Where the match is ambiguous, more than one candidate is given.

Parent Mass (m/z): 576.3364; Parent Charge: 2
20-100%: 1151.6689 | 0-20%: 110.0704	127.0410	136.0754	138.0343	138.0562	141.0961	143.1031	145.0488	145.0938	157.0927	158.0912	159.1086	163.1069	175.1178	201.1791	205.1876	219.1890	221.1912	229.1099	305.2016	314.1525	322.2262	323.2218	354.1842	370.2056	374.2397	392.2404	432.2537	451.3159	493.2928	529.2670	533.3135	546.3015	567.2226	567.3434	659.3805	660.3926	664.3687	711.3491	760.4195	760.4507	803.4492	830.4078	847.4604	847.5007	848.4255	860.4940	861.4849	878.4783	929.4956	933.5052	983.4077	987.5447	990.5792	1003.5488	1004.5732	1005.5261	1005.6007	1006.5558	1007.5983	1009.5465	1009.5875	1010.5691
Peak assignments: {"175.1178": "y1 +R", "432.2537": "y4 +ASV", "546.3015": "y5 +N", "659.3805": "y6 +I", "760.4195": "y7 +T", "392.2404": "b1 +[iTRAQ8plex]-S", "493.2928": "b2 +T", "878.4783": "b6", "158.0912": "y1-NH3", "529.2670": "y5-NH3", "860.4940": "b6-H2O", "567.3434": "parent-H2O^2"}
Assignment: [iTRAQ8plex]-STINASVR, probability 0.90
PTMs: an iTRAQ 8-plex tag on the N-terminus; Elemental formula: C41[13C]7H86N15[15N]O16; Monoisotopic mass: 1150.6613 Da; Explained intensity: 15%; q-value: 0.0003; Precursor neutral mass: 1150.658 Da; Stretches of unproven order: A5-S6

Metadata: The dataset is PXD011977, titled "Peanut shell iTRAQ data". The sample derives from Arachis hypogaea. Recorded for this sample: run type: fraction series; material: shell; extract: high-pH reversed-phase peptide fraction; itraq channels: mixed treatment conditions. Protease for the digest: trypsin. Recorded on TripleTOF 5600.